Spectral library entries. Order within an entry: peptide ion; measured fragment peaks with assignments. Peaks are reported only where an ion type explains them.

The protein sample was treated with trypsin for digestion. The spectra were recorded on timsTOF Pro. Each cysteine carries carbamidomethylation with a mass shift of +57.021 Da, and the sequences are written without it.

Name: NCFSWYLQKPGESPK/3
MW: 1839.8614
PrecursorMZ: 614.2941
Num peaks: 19
244.164 35 y(2)
331.195 18 y(3)
371.155 24 int PGES
437.182 30 int SWY
460.239 11 y(4)
584.249 13 int FSWY
596.302 24 y(6)-18
666.851 27 y(11)^2
691.315 17 b(11)^2
724.397 23 y(7)-18
742.407 100 y(7)
852.448 47 y(8)-18
870.462 50 y(8)
965.533 11 y(9)-18
983.547 76 y(9)
1146.615 24 y(10)
1332.688 53 y(11)
1419.725 99 y(12)
1566.786 24 y(13)
Confidence: 0.99

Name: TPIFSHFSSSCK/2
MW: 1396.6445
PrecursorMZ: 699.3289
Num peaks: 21
307.141 2 y(2)
312.191 5 b(3)
394.178 2 y(3)
445.245 2 int PIFS
546.295 2 b(5)
568.239 9 y(5)
600.278 7 y(10)^2
639.797 3 y(11)-18^2
655.359 2 a(6)
683.349 3 b(6)
690.320 10 precursor-18^2
715.305 15 y(6)
852.363 14 y(7)
939.397 21 y(8)
1068.449 3 y(9)-18
1086.466 22 y(9)
1091.513 2 b(10)
1199.548 6 y(10)
1233.524 3 b(11)-18
1296.601 42 y(11)
1397.648 100 precursor
Confidence: 0.99